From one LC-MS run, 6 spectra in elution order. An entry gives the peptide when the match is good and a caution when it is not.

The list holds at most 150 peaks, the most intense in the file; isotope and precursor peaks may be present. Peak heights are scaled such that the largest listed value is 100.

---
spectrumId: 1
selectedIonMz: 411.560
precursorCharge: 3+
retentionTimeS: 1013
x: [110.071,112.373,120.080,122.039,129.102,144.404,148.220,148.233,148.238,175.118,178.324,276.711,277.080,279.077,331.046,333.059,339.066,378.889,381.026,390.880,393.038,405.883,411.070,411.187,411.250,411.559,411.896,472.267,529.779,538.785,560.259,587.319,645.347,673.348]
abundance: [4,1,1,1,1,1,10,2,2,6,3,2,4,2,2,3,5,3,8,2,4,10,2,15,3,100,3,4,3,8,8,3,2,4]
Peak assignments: no ion series assigned
Peptide: no confident match
Precursor neutral mass: 1231.658 Da

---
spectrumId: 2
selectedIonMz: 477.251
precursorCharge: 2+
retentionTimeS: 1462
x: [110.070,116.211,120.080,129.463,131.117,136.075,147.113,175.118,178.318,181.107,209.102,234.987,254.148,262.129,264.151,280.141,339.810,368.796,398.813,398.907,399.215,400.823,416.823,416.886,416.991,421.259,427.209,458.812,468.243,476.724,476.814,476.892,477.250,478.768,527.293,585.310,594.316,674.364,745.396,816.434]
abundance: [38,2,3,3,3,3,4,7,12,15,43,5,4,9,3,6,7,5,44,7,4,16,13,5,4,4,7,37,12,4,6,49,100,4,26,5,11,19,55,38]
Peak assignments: {"175.12": "y1", "527.29": "y5", "264.15": "y5++", "674.36": "y6", "745.40": "y7", "816.43": "y8", "209.10": "b2", "280.14": "b3", "427.21": "b4", "262.13": "b3-H2O", "181.11": "a2", "399.22": "a4", "468.24": "prec-H2O++", "477.25": "prec++", "110.07": "imm. H", "120.08": "imm. F"}
Peptide: HAAFPSPAR
How sure: very likely
Share of listed intensity explained: 60% | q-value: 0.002 | Precursor neutral mass: 952.487 Da

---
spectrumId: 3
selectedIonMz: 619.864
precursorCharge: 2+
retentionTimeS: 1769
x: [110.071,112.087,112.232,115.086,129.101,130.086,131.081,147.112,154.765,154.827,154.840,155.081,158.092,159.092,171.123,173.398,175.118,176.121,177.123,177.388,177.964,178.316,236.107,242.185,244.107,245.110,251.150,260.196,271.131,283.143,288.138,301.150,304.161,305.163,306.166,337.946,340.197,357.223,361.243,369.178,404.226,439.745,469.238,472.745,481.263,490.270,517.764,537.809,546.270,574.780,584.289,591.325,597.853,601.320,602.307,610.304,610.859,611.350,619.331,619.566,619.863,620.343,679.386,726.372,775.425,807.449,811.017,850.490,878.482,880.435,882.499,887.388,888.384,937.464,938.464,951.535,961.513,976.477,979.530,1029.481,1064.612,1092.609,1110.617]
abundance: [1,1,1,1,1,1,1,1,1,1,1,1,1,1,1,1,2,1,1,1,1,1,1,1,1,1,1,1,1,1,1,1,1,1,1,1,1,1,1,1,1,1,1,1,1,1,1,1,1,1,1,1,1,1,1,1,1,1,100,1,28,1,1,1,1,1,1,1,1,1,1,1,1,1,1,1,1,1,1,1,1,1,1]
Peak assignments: {"147.11": "y1", "260.20": "y2", "361.24": "y3", "882.50": "y8", "357.22": "b3", "679.39": "b6", "340.20": "b6++", "807.45": "b7", "404.23": "b7++", "878.48": "b8", "439.75": "b8++", "979.53": "b9", "490.27": "b9++", "1092.61": "b10", "129.10": "y1-H2O", "130.09": "y1-NH3", "242.19": "y2-H2O", "1064.61": "y10-H2O", "961.51": "b9-H2O", "481.26": "b9-H2O++", "537.81": "b10-H2O++", "850.49": "a8", "951.54": "a9", "610.86": "prec-H2O++", "611.35": "prec-NH3++", "619.86": "prec++", "301.15": "int QAT", "112.09": "imm. R-NH3"}
Peptide: RLSPPQQATLK
How sure: likely
Precursor neutral mass: 1237.713 Da

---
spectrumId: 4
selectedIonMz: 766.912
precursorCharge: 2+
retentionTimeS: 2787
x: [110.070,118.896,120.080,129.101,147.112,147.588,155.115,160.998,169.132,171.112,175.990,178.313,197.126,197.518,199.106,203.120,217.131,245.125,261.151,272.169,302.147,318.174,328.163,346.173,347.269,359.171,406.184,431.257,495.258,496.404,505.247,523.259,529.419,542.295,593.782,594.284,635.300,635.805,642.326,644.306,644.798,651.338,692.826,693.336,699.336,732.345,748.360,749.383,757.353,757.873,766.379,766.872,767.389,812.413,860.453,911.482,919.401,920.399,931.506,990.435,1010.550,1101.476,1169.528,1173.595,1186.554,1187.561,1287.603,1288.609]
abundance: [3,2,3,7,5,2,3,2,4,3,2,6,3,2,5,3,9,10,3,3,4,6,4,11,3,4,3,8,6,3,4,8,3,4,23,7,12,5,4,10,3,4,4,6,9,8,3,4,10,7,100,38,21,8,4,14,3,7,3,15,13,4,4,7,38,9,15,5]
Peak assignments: no ion series assigned
Peptide: no peptide assigned
Precursor neutral mass: 1531.809 Da

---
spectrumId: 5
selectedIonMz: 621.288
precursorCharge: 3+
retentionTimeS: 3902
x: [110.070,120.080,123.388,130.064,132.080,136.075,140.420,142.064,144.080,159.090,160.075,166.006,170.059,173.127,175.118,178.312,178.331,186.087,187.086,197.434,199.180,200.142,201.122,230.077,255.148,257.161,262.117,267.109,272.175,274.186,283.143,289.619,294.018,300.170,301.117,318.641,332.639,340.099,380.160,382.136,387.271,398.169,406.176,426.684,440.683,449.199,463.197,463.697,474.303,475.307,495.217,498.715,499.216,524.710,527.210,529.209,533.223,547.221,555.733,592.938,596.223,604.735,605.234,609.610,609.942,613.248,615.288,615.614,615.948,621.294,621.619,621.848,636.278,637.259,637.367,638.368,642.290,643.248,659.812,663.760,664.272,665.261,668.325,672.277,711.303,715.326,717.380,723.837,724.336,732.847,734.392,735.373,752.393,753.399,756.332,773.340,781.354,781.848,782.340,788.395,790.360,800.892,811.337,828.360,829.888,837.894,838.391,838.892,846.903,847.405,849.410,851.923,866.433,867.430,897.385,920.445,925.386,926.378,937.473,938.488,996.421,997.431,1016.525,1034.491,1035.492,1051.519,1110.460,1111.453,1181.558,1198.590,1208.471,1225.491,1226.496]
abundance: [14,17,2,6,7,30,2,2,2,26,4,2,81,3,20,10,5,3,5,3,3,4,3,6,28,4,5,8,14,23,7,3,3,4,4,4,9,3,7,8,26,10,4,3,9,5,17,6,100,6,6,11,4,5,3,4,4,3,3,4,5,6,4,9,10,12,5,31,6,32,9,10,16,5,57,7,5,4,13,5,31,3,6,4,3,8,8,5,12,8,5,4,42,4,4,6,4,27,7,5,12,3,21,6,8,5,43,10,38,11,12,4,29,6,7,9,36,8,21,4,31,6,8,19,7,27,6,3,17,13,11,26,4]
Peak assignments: no ion series assigned
Peptide: no reliable match
Precursor neutral mass: 1860.842 Da

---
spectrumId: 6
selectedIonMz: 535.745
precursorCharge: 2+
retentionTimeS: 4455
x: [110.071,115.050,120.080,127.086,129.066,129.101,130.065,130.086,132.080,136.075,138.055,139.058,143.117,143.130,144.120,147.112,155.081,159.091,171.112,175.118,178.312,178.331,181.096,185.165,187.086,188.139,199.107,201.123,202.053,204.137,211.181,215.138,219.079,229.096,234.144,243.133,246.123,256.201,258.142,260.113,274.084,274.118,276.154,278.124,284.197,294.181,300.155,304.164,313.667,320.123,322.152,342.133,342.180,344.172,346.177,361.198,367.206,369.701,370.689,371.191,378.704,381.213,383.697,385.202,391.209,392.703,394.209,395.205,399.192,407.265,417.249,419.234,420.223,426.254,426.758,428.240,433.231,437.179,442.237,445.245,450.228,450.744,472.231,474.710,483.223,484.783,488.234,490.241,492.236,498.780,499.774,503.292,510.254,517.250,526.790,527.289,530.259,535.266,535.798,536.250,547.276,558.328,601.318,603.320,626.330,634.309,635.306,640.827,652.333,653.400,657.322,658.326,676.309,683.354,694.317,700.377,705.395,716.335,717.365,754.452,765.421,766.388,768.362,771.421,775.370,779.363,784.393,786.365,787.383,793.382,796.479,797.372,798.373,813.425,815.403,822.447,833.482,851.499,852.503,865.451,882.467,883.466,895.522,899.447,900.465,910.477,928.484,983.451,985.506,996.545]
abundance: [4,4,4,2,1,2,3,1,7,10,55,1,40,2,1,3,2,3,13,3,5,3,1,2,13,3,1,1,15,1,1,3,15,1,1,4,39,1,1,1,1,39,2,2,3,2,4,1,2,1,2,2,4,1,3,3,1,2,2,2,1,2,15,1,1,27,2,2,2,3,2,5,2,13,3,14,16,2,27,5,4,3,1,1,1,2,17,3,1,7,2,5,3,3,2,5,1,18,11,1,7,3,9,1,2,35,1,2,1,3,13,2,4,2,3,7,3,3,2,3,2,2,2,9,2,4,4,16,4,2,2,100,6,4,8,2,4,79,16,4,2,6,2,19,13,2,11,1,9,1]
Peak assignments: {"175.12": "y1", "361.20": "y2", "547.28": "y3", "634.31": "y4", "797.37": "y5", "399.19": "y5++", "983.45": "y6", "274.12": "b2", "437.18": "b3", "344.17": "y2-NH3", "779.36": "y5-H2O", "483.22": "y6-H2O++", "246.12": "a2", "136.08": "imm. Y", "159.09": "imm. W", "798.37": "y5 13C"}
Peptide: SWYSWWR
How sure: likely
Precursor neutral mass: 1069.475 Da

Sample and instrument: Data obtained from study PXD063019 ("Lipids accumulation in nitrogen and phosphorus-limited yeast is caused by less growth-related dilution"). Species listed for the study: Yarrowia lipolytica and Rhodotorula toruloides. Sample details: strain: IFO0880; material: cells; method: label-free data-dependent acquisition, Orbitrap Fusion Lumos. Protein cleavage by trypsin. For these spectra the fragmentation method was HCD.